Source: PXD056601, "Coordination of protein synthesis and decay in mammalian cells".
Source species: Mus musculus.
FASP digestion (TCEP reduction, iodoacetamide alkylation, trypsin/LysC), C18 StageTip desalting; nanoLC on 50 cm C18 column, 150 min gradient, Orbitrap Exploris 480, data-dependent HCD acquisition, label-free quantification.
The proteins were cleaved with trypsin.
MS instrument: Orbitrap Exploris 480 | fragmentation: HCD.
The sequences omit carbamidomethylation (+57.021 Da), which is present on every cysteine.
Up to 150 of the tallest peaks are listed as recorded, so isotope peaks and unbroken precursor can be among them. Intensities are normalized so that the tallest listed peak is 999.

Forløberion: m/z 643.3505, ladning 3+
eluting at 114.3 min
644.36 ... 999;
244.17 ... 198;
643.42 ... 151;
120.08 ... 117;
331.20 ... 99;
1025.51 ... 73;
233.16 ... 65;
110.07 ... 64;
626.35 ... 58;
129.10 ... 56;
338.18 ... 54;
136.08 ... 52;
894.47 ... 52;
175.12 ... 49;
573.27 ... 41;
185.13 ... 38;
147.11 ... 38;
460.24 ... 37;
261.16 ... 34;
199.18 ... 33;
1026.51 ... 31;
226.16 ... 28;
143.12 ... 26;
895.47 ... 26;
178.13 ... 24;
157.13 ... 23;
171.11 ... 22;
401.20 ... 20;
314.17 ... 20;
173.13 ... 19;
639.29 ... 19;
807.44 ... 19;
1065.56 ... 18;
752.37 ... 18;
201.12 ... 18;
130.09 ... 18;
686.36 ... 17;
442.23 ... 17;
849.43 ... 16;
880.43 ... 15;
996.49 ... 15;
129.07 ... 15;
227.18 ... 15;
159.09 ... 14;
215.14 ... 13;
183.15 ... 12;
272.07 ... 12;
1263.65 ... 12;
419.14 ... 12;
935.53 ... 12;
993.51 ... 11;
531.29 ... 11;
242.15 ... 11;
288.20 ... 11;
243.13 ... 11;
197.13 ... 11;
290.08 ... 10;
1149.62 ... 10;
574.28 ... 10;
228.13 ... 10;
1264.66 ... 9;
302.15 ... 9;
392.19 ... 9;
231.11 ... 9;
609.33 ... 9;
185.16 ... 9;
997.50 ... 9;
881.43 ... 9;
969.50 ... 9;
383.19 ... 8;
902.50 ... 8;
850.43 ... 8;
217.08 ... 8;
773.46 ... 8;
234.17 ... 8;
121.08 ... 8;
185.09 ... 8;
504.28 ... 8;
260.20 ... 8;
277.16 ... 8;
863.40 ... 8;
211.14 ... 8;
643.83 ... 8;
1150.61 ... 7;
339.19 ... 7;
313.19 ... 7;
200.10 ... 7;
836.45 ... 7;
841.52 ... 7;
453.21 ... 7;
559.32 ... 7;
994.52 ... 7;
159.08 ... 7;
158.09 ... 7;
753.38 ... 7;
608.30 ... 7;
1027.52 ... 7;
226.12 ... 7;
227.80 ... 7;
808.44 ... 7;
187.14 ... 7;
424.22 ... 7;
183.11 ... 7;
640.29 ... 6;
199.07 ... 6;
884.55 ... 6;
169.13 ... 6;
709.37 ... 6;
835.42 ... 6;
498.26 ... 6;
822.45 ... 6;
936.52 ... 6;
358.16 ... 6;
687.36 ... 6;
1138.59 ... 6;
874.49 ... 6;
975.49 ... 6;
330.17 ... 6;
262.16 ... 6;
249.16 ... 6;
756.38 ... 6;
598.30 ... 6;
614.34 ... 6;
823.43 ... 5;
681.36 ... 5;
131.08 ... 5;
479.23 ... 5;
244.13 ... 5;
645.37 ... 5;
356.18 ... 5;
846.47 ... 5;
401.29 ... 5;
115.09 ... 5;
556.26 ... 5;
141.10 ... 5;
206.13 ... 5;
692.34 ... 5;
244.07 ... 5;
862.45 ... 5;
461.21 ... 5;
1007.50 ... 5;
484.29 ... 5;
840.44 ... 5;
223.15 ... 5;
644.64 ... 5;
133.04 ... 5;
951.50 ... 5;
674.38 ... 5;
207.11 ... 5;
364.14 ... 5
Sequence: ILTSLHNGVIQLWDYR
Est. probability: 99%
Other possibilities: none close
Chemical formula: C89H138N24O24
Mass error: -1.0 ppm
Share of listed intensity explained: 13%
Cleavages seen: 10 of 15
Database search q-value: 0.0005
Protein match: Coatomer subunit alpha (Copa, Q8CIE6)
Protein positions: 24-39
Organism: Mus musculus
Specificity: one end was not made by the enzyme
Order taken from the database: T3-H6, G8-V9
Marked peaks:
* 110.07 = imm. H
* 136.08 = imm. Y
* 158.09 = y1-NH3
* 159.09 = imm. W
* 175.12 = y1
* 199.18 = a2
* 227.18 = b2
* 338.18 = y2
* 453.21 = y3
* 639.29 = y4
* 640.29 = y4 iso1
* 645.37 = b12(2+)
* 692.34 = y11-NH3(2+)
* 752.37 = y5
* 753.38 = y5 iso1
* 863.40 = y6-NH3
* 880.43 = y6
* 881.43 = y6 iso1
* 935.53 = b9
* 993.51 = y7
* 994.52 = y7 iso1
* 1149.62 = y9
* 1263.65 = y10
* 1264.66 = y10 iso1